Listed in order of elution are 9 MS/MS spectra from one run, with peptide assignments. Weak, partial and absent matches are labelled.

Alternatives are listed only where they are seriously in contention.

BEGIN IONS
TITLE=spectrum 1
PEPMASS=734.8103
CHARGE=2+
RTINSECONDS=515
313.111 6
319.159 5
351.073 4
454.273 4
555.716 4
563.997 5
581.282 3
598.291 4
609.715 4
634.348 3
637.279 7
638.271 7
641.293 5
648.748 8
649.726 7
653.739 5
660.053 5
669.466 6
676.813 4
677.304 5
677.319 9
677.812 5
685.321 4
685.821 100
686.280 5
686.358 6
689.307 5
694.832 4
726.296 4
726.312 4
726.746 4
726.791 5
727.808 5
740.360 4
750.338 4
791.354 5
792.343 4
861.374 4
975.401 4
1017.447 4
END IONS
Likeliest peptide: (pyro)-QRKDS(ph)ASEEEAR [45%]; alternatively (pyro)-QRKDSAS(ph)EEEAR [15%]; alternatively something unlisted [40%]
Localization is not certain.
Observed mass: 1467.606 Da
Identified fragments, assuming the first: 685.821 is precursor-H3PO4^2; 726.296 is precursor-NH3^2; 726.791 is precursor-NH3^2 iso1; 791.354 is y7; 975.401 is y9-H3PO4

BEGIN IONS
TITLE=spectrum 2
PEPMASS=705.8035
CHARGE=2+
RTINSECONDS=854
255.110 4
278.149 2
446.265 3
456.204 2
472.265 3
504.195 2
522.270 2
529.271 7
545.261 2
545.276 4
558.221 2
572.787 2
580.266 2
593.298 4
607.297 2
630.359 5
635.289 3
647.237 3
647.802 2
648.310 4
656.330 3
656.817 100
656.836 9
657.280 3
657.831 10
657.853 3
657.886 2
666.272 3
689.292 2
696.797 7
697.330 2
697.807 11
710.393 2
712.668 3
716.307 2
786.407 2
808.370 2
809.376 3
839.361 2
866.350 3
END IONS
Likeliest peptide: ADS(ph)DRIQPSADR [90%]
Mods: phosphorylation on S3; Molecular formula: C52H88N19O25P; Bond coverage: 3 of 11; Observed mass: 1409.592 Da
Identified fragments: 529.271 is y9^2; 545.261 is y5; 656.817 is precursor-H3PO4^2; 696.797 is precursor-H2O^2; 786.407 is y7; 866.350 is b7

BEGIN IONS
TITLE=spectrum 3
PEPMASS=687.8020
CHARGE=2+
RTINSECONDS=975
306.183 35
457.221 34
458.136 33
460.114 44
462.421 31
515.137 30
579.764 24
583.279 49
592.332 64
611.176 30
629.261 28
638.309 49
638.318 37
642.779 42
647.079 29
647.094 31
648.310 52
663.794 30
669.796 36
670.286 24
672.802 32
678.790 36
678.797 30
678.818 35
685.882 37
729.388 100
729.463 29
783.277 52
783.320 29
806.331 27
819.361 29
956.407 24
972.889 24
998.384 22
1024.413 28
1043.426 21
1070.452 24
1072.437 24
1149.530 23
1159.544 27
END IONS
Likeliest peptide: SEY(ph)SVHSSLASK [85%]; alternatively something unlisted [15%]
Mods: phosphorylation on Y3; Molecular formula: C55H88N15O24P; Bond coverage: 4 of 11; Observed mass: 1373.589 Da
Identified fragments: 460.114 is b3; 579.764 is y10^2; 592.332 is y6; 678.797 is precursor-H2O^2; 729.388 is y7; 783.277 is b6

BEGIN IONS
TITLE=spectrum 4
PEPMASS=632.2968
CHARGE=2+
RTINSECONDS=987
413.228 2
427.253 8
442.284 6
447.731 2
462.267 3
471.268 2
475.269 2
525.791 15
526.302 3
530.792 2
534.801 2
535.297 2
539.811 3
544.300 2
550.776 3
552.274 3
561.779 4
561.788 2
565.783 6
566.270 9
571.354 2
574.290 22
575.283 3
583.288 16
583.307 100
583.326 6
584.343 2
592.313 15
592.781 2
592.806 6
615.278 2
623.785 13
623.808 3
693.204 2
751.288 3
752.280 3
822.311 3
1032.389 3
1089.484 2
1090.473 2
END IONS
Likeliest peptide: DQS(ph)PSRAPGLR [90%]; alternatively DQSPS(ph)RAPGLR [5%]
Localization is not certain.
Mods: phosphorylation on S3; Molecular formula: C48H83N18O20P; Bond coverage: 4 of 10; Observed mass: 1262.579 Da
Identified fragments, assuming the first: 427.253 is y8^2; 442.284 is y4; 525.791 is y10-H3PO4^2; 565.783 is y10-H2O^2; 566.270 is y10-NH3^2; 583.307 is precursor-H3PO4^2; 623.785 is precursor-NH3^2; 751.288 is b6; 822.311 is b7; 1089.484 is b10

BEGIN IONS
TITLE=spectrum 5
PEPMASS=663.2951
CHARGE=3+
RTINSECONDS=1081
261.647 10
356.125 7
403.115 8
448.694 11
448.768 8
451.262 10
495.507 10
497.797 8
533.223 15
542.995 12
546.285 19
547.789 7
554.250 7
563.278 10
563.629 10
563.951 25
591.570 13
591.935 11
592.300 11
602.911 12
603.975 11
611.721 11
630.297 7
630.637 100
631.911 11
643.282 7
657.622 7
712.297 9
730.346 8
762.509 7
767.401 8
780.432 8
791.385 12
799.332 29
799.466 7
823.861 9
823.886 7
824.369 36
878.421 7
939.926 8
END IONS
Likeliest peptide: S(ph)DQRENSPVQSIRS(ph)PK [50%]; alternatively SDQRENS(ph)PVQSIRS(ph)PK [20%]; alternatively S(ph)DQRENSPVQS(ph)IRSPK [15%]; alternatively SDQRENS(ph)PVQS(ph)IRSPK [5%]
Localization is not certain.
Observed mass: 1986.863 Da
Identified fragments, assuming the first: 448.694 is b8-H3PO4^2; 448.768 is y8-H3PO4^2; 546.285 is y9^2; 630.637 is precursor-H3PO4^3; 657.622 is precursor-NH3^3; 712.297 is b6-H3PO4; 799.332 is b7-H3PO4; 823.861 is b14-H3PO4^2; 878.421 is y7-NH3

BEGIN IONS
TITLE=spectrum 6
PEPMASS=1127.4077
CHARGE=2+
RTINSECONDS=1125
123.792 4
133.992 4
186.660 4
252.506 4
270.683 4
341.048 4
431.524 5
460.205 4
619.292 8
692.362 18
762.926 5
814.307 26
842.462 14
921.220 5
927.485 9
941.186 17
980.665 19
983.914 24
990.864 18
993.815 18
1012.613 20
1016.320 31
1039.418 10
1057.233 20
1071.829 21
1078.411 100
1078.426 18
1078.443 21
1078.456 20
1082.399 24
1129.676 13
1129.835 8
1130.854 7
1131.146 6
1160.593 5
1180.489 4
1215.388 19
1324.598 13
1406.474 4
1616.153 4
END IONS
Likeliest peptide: M(ox)QNT(ph)DDEERPQLS(ph)DDER [60%]; alternatively something unlisted [40%]
Observed mass: 2252.801 Da
Identified fragments: 814.307 is y6; 1039.418 is y8; 1078.411 is precursor-H3PO4^2; 1215.388 is b9

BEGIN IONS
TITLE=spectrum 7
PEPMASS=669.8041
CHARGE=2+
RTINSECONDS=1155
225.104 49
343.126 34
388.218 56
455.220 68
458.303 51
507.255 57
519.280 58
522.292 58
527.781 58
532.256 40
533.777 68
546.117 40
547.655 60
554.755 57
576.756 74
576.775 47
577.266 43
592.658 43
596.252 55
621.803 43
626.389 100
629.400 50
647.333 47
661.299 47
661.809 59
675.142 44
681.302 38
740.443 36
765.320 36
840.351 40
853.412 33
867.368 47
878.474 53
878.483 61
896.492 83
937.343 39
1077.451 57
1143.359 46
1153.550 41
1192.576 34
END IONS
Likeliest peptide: GEAS(ph)SSNPATPIK [40%]; alternatively GEASS(ph)SNPATPIK [30%]; alternatively GEASSS(ph)NPATPIK [15%]
Localization is not certain.
Observed mass: 1337.594 Da
Identified fragments, assuming the first: 458.303 is y4; 527.781 is y11-H3PO4^2; 576.775 is y11^2; 626.389 is y6; 661.299 is precursor-NH3^2; 740.443 is y7; 896.492 is y9-H2O

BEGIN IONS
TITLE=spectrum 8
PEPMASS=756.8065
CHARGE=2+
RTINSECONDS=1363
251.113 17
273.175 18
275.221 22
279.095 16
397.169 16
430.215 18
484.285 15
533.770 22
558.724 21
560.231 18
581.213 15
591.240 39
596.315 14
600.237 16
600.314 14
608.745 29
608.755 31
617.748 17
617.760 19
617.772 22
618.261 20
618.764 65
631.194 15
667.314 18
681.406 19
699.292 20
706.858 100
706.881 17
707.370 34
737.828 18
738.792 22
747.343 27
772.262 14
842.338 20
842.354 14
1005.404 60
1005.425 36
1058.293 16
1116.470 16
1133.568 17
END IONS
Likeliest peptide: DYTQYY(ph)DHISK [80%]; alternatively DYTQY(ph)YDHISK [15%]
Localization is not certain.
Observed mass: 1511.598 Da
Identified fragments, assuming the first: 279.095 is b2; 484.285 is y4; 558.724 is y8-NH3^2; 608.755 is y9-H2O^2; 617.760 is y9^2; 618.261 is y9^2 iso1; 699.292 is y10^2; 842.338 is y6; 1005.404 is y7

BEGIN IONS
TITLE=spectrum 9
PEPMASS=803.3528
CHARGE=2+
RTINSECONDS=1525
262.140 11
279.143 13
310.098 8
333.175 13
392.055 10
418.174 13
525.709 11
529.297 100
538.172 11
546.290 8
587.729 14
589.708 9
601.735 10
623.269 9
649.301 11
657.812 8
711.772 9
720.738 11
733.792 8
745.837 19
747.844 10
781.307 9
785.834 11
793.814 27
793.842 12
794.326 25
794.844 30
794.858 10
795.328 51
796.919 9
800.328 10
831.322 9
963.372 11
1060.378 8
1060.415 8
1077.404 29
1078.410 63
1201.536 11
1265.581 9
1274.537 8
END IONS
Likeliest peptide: DRY(ph)YGINDPVADK [45%]; alternatively DRYY(ph)GINDPVADK [45%]
Localization is not certain.
Observed mass: 1604.691 Da
Identified fragments, assuming the first: 262.140 is y2; 333.175 is y3; 529.297 is y5; 587.729 is b9^2; 745.837 is y12^2; 794.844 is precursor-NH3^2; 1060.378 is b8-NH3; 1077.404 is b8

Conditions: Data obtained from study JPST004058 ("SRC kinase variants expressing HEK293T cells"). The sample comes from Homo sapiens. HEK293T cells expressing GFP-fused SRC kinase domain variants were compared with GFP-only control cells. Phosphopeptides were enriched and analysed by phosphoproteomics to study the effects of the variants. Experimental condition: strain: HEK293T; material: cell lysate; extract: TiO2 phosphopeptide enrichment. Proteins were digested with trypsin.